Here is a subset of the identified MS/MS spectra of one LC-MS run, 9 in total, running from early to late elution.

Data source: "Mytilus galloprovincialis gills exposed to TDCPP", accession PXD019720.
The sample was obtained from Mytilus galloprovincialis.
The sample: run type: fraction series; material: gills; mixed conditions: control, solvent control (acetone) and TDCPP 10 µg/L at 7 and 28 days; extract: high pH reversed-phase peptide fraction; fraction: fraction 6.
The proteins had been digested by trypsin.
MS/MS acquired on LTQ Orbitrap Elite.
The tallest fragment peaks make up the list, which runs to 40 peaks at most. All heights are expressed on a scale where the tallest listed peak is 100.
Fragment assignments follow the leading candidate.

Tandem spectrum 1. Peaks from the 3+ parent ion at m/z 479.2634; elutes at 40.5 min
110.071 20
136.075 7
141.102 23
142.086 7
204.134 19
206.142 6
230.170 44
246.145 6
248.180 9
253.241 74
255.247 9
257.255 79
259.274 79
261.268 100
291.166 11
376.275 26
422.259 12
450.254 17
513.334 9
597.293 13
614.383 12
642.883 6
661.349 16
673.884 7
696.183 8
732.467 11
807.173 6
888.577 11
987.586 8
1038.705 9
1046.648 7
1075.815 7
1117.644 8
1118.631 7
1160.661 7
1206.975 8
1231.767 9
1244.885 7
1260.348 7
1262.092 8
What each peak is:
376.275	y(1)
513.334	y(2)
614.383	y(3)
450.254	b(2)
597.293	b(3)
661.349	b(5)-64
422.259	a(2)
110.071	immonium H
136.075	immonium Y
230.170	whole tag
Candidates, best first:
#1 [TMT6plex]-GYM[Oxidation]AGPTHK[TMT6plex] [secure, 98%]
Mass error: -0.8 ppm
Intensity explained: 24%
Backbone bonds with an ion: 5 of 8
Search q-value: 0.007

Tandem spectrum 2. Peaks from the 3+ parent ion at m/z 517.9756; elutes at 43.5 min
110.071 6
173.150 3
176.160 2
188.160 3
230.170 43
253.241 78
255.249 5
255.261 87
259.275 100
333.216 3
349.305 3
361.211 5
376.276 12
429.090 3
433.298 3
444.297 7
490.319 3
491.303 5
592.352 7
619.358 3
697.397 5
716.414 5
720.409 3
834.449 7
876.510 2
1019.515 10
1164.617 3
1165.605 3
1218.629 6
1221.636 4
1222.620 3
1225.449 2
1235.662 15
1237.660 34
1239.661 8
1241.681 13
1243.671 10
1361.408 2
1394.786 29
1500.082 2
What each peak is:
376.276	y(1)
491.303	y(2)
592.352	y(3)
720.409	y(4)
834.449	y(5)
361.211	b(1)
333.216	a(1)
230.170	whole tag
Candidates, best first:
#1 [TMT6plex]-MK[TMT6plex]NQTDK[TMT6plex] [probable, 90%]
Mass error: -0.6 ppm
Intensity explained: 16%
Backbone bonds with an ion: 6 of 6
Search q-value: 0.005
Source protein: Tropomodulin (MGAL_10B039014, A0A8B6EPT1)
Species: Mytilus galloprovincialis

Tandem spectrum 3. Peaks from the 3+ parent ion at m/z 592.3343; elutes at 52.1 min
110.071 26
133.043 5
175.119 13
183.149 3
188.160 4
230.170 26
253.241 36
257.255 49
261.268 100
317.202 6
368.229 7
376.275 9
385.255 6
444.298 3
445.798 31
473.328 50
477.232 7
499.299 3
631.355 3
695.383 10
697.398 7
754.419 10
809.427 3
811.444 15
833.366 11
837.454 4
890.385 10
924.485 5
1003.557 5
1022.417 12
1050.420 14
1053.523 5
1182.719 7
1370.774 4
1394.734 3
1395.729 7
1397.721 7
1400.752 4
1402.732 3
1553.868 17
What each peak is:
175.119	y(1)
385.255	y(3)
499.299	y(4)
697.398	y(6)
754.419	y(7)
368.229	y(3)-17
837.454	y(8)-64
924.485	y(9)-64
1003.557	b(5)-18
230.170	whole tag
Candidates, best first:
#1 [TMT6plex]-AK[TMT6plex]ESM[Oxidation]GPTNPIR [probable, 90%]
Mass error: -0.1 ppm
Intensity explained: 16%
Backbone bonds with an ion: 5 of 11
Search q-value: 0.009
Source protein: 14-3-3 protein gamma/eta (MGAL_10B084759, A0A8B6CDR3)
Species: Mytilus galloprovincialis

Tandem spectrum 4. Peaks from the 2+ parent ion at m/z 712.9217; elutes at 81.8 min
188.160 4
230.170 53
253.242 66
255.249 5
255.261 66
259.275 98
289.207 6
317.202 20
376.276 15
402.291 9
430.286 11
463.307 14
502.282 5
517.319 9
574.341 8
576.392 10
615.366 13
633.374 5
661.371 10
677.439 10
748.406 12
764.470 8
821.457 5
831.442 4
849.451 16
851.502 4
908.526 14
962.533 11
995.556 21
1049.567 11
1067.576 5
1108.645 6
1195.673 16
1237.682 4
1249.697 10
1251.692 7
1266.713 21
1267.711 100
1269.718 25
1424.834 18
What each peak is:
376.276	y(1)
463.307	y(2)
576.392	y(3)
677.439	y(4)
764.470	y(5)
851.502	y(6)
908.526	y(7)
995.556	y(8)
1108.645	y(9)
317.202	b(1)
430.286	b(2)
517.319	b(3)
574.341	b(4)
661.371	b(5)
748.406	b(6)
849.451	b(7)
962.533	b(8)
1049.567	b(9)
831.442	b(7)-18
289.207	a(1)
402.291	a(2)
633.374	a(5)
821.457	a(7)
1424.834	parent
230.170	whole tag
Candidates, best first:
#1 [TMT6plex]-SLSGSSTLSK[TMT6plex] [secure, 99%]
Mass error: +0.0 ppm
Intensity explained: 41%
Backbone bonds with an ion: 9 of 9
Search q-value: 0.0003
Source protein: VWFA domain-containing protein (MGAL_10B022924, A0A8B6HIP6)
Species: Mytilus galloprovincialis

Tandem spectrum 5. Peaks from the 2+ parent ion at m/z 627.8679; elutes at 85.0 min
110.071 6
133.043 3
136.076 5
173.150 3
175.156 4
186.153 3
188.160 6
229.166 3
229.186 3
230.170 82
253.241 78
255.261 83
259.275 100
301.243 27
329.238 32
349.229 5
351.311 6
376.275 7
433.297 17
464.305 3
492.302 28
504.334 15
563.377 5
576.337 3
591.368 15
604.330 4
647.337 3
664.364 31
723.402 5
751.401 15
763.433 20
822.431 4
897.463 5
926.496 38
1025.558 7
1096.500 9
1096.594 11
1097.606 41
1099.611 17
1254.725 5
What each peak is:
376.275	y(1)
433.297	y(2)
504.334	y(3)
664.364	y(4)
763.433	y(5)
926.496	y(6)
329.238	b(1)
492.302	b(2)
591.368	b(3)
751.401	b(4)
822.431	b(5)
647.337	y(4)-17
301.243	a(1)
464.305	a(2)
563.377	a(3)
723.402	a(4)
1254.725	parent
133.043	immonium C(cam)
136.076	immonium Y
230.170	whole tag
Candidates, best first:
#1 [TMT6plex]-VYVC[Carbamidomethyl]AGK[TMT6plex] [secure, 99%]
Mass error: +0.4 ppm
Intensity explained: 48%
Backbone bonds with an ion: 6 of 6
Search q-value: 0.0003
Source protein: Doublecortin domain-containing protein (MGAL_10B075955, A0A8B6D304)
Species: Mytilus galloprovincialis

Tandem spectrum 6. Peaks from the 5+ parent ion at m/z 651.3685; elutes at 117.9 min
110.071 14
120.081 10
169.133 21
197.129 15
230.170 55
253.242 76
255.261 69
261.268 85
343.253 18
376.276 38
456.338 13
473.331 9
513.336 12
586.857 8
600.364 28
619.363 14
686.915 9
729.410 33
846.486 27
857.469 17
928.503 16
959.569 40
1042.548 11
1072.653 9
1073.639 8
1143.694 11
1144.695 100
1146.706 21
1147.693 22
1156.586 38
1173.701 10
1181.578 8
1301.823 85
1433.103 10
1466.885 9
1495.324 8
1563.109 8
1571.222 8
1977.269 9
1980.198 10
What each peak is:
376.276	y(1)
513.336	y(2)
600.364	y(3)
729.410	y(4)
857.469	y(5)
928.503	y(6)
1042.548	y(7)
1156.586	y(8)
1073.639	b(6)
586.857	b(7)^2+
686.915	b(9)^2+
110.071	immonium H
230.170	whole tag
Candidates, best first:
#1 [TMT6plex]-K[TMT6plex]LGSDNVISNSPVLTINNAQESHK[TMT6plex] [probable, 90%]
Mass error: -0.7 ppm
Intensity explained: 29%
Backbone bonds with an ion: 11 of 23
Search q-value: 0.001

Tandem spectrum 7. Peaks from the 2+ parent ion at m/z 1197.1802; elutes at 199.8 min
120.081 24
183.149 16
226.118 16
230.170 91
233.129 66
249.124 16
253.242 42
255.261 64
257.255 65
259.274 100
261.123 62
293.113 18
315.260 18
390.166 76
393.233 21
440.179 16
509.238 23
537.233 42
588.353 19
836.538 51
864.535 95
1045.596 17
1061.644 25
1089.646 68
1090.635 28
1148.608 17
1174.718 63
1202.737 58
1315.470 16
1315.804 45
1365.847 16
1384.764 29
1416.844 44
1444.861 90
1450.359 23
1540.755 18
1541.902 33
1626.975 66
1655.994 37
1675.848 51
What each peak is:
393.233	b(1)
864.535	b(3)
1089.646	b(5)
1202.737	b(6)
1315.804	b(7)
1444.861	b(8)
1541.902	b(9)
836.538	a(3)
390.166	internal-PYE
440.179	internal-YEF
537.233	internal-PYEF
120.081	immonium F
230.170	whole tag
Candidates, best first:
#1 [TMT6plex]-YNK[TMT6plex]PQILEPIPYEFIA [probable, 90%]
Mass error: +0.4 ppm
Intensity explained: 42%
Backbone bonds with an ion: 7 of 15
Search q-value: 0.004
Source protein: Large ribosomal subunit protein eL21 (MGAL_10B025907, A0A8B6DM16)
Species: Mytilus galloprovincialis

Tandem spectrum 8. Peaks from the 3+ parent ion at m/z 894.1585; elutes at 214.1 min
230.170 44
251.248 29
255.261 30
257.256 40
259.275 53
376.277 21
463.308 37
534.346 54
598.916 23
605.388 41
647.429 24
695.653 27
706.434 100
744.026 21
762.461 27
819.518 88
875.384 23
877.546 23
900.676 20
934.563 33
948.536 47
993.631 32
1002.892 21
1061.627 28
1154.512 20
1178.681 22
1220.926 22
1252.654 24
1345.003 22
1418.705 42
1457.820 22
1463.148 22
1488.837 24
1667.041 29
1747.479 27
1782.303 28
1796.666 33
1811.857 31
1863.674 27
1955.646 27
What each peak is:
376.277	y(1)
463.308	y(2)
534.346	y(3)
647.429	y(4)
762.461	y(5)
948.536	y(6)
605.388	b(3)
706.434	b(4)
819.518	b(5)
1061.627	b(8)
1418.705	b(12)-17
230.170	whole tag
Candidates, best first:
#1 [TMT6plex]-YLVTLGGQDDGSVVVWDLASK[TMT6plex] [secure, 99%]
Mass error: +0.4 ppm
Intensity explained: 42%
Backbone bonds with an ion: 10 of 20
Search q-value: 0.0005
Source protein: Cilia- and flagella-associated protein 52 (MGAL_10B001366, A0A8B6F1U6)
Species: Mytilus galloprovincialis

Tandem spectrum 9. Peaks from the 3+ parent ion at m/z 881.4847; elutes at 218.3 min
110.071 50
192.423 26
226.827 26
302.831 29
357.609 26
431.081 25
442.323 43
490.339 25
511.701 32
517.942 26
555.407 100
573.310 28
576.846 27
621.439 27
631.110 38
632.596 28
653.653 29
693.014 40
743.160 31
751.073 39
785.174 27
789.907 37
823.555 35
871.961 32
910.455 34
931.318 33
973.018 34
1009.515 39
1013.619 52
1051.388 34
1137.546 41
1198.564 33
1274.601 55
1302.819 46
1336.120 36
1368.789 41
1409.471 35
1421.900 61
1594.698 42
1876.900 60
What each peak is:
1137.546	y(9)
1274.601	y(10)
442.323	b(2)
555.407	b(3)
1013.619	b(7)
110.071	immonium H
Candidates, best first:
#1 [TMT6plex]-LVLPFVDLELHEYDLSIQNR [probable, 90%]
Mass error: +0.2 ppm
Intensity explained: 23%
Backbone bonds with an ion: 5 of 19
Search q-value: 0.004
Source protein: isocitrate dehydrogenase (NADP(+)) (MGAL_10B082744, A0A8B6C864)
Species: Mytilus galloprovincialis